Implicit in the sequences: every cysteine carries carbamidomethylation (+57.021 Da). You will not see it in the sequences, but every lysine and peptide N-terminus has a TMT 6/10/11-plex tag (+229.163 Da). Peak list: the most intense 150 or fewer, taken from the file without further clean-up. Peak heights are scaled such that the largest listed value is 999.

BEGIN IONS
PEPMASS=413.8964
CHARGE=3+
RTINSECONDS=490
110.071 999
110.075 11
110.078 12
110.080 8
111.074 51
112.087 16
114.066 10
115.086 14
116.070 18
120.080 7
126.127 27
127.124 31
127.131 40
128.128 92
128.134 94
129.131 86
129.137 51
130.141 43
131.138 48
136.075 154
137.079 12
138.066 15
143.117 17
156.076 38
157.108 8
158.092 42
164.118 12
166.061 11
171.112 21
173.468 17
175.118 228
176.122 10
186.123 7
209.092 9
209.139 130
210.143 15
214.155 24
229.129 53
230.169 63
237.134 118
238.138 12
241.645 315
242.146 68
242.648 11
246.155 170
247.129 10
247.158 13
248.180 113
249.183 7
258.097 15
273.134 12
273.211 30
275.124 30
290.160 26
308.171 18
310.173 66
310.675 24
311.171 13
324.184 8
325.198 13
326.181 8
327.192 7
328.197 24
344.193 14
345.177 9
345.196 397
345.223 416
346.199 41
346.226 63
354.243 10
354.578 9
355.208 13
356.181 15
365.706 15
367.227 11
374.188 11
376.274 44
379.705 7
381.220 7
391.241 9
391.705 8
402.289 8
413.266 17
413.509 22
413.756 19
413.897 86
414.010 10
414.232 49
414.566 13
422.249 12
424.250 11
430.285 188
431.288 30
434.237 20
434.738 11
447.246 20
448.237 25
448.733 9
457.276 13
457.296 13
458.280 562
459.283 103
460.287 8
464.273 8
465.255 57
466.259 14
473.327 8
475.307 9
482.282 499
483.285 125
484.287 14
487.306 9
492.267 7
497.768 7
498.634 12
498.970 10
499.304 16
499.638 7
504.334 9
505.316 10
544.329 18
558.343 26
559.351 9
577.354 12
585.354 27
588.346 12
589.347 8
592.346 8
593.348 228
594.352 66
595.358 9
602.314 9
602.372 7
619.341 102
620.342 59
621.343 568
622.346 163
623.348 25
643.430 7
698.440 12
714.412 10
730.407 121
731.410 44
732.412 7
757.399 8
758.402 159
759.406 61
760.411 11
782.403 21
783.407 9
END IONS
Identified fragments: imm H at 110.071, imm R-NH3 at 112.087, reporter ion at 126.127, reporter ion at 127.124, reporter ion at 127.131, reporter ion at 128.128, reporter ion at 128.134, reporter ion at 129.131, reporter ion at 129.137, reporter ion at 130.141, reporter ion at 131.138, imm Y at 136.075, imm Y isotope at 137.079, internal VA-CO at 143.117, y(1)-H2O at 157.108, y(1)-NH3 at 158.092, internal VA at 171.112, y(1) at 175.118, y(1) isotope at 176.122, internal HV-CO at 209.139, internal HV-CO isotope at 210.143, y(2)-NH3 at 229.129, intact tag at 230.169, internal HV at 237.134, internal HV isotope at 238.138, y(4)++ at 241.645, y(4)++ isotope at 242.146, y(4)++ 2nd isotope at 242.648, y(2) at 246.155, internal HH-CO at 247.129, y(2) isotope at 247.158, internal HH at 275.124, internal HVA at 308.171, y(5)++ at 310.173, y(5)++ isotope at 310.675, y(3)-NH3 at 328.197, b(1) at 345.196, y(3) at 345.223, b(1) isotope at 346.199, y(3) isotope at 346.226, b(4)++ at 379.705, y(6)++ at 391.705, precursor+++ at 413.897, precursor+++ isotope at 414.232, precursor+++ 2nd isotope at 414.566, a(2) at 430.285, a(2) isotope at 431.288, b(5)++ at 448.237, b(2) at 458.280, b(2) isotope at 459.283, b(2) 2nd isotope at 460.287, y(4)-H2O at 464.273, y(4)-NH3 at 465.255, y(4)-NH3 isotope at 466.259, y(4) at 482.282, y(4) isotope at 483.285, y(4) 2nd isotope at 484.287, b(6)++ at 497.768, a(3) at 593.348, a(3) isotope at 594.352, a(3) 2nd isotope at 595.358, y(5)-NH3 at 602.314, y(5) at 619.341, precursor++ at 620.342, b(3) at 621.343, b(3) isotope at 622.346, b(3) 2nd isotope at 623.348, a(4) at 730.407, a(4) isotope at 731.410, a(4) 2nd isotope at 732.412, b(4) at 758.402, b(4) isotope at 759.406, b(4) 2nd isotope at 760.411, y(6) at 782.403, y(6) isotope at 783.407
Match: DLYHHVAR [confident, 99%]
Modified residues: only the fixed ones
Calculated monoisotopic mass: 1238.6723 Da
Precursor error: -4.0 ppm
Explained intensity: 87%
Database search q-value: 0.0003
From protein: Major facilitator superfamily (MFS) profile domain-containing protein (CTHT_0040210, G0S8S9)
Protein's organism: Chaetomium thermophilum
Neutral mass: 1238.667 Da
Order taken from the database: none

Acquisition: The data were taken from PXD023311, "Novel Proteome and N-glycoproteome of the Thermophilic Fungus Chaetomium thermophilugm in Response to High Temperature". Source species: Thermochaetoides thermophila. The sample: strain: CGMCC 3.17990; material: mycelium; medium: CCM medium; time: 3 days growth; temperature: 30, 50 and 55 °C mixed in one TMT set; fraction: 6. Proteins were proteolysed with trypsin. Acquired on Q Exactive Plus with HCD.